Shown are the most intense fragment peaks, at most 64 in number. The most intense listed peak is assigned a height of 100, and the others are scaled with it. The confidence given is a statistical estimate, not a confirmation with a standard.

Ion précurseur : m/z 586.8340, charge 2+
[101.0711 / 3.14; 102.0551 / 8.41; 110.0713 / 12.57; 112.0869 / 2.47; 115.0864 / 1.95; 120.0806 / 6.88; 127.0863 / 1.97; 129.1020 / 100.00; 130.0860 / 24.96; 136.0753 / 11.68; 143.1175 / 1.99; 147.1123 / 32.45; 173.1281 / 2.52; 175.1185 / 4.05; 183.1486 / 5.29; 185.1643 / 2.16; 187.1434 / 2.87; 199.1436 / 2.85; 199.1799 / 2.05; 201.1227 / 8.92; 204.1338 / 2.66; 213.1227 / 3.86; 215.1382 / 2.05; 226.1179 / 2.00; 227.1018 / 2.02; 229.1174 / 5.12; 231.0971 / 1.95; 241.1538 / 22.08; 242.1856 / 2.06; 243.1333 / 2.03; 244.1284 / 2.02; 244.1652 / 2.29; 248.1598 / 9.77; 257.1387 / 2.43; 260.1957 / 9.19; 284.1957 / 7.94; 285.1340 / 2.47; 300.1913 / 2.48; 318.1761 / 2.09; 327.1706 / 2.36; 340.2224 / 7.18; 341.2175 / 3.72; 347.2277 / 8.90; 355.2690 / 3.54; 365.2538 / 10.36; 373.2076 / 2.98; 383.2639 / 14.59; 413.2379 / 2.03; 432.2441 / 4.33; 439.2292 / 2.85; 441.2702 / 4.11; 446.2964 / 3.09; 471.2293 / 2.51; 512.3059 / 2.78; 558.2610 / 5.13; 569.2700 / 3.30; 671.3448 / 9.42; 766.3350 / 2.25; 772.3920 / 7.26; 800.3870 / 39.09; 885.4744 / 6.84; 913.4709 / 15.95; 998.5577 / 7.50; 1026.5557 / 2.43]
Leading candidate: [+57.0215]-RQESLELIK
Posterior probability: 60%
Not ruled out: RQE[+57.0215]SLELIK (prob. 15%)
What each peak is (top candidate): 101.0711 (immonium Q) | 102.0551 (immonium E) | 112.0869 (immonium R-NH3) | 129.1020 (y1-H2O) | 130.0860 (y1-NH3) | 147.1123 (y1) | 242.1856 (y2-H2O) | 260.1957 (y2) | 327.1706 (b5-H2O(2+)) | 355.2690 (y3-H2O) | 471.2293 (b3) | 558.2610 (b4) | 671.3448 (b5) | 772.3920 (a6) | 800.3870 (b6) | 885.4744 (a7) | 913.4709 (b7) | 998.5577 (a8) | 1026.5557 (b8)

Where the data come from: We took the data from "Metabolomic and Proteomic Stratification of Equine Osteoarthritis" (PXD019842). In terms of species, the sample is from Equus caballus. Experimental condition: material: synovial fluid; extract: ProteoMiner depleted. Digestion was done with trypsin. Mass spectrometer: Q Exactive.